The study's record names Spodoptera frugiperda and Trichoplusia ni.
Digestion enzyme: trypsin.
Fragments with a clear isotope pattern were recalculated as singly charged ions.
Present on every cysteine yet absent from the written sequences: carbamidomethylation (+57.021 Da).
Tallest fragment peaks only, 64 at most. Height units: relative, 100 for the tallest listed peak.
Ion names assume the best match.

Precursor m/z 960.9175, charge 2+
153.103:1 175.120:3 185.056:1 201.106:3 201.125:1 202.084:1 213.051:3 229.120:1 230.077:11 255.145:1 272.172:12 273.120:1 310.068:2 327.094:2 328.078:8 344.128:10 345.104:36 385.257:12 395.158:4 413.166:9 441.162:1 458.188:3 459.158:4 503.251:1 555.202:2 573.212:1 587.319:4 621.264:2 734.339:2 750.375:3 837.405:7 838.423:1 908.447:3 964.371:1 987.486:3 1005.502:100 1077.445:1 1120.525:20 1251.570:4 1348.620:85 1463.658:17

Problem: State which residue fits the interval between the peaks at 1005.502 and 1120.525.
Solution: The step is 115.023; aspartate (D) has residue mass 115.027 and matches it.

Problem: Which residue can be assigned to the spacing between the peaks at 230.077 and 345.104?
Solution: The gap amounts to 115.027; the matching residue is aspartate (D) at residue mass 115.027.

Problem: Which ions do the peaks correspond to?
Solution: 175.12 y1, 272.17 y2, 385.26 y3, 587.32 y5, 750.38 y6, 837.41 y7, 908.45 y8, 1005.50 y9, 503.25 y9++, 1120.53 y10, 1251.57 y11, 1348.62 y12, 1463.66 y13, 230.08 b2, 345.10 b3, 458.19 b4, 573.21 b5, 255.15 y2-NH3, 987.49 y9-H2O, 213.05 b2-NH3, 327.09 b3-H2O, 328.08 b3-NH3, 441.16 b4-NH3, 555.20 b5-H2O, 202.08 a2, 201.13 DL-CO internal, 229.12 DL internal, 344.13 DPM internal

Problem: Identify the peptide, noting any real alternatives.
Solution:
#1 DNDLDPMDPASYSDIPR (0.99)

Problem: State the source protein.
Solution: Polyglutamine-binding protein 1 (LOC113504893, A0A7E5WR25, Trichoplusia ni), residues 214 to 230.

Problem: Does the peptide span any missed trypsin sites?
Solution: None were missed.

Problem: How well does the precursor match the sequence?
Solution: Using the theoretical m/z of 960.9176, one obtains an error of -0.1 ppm.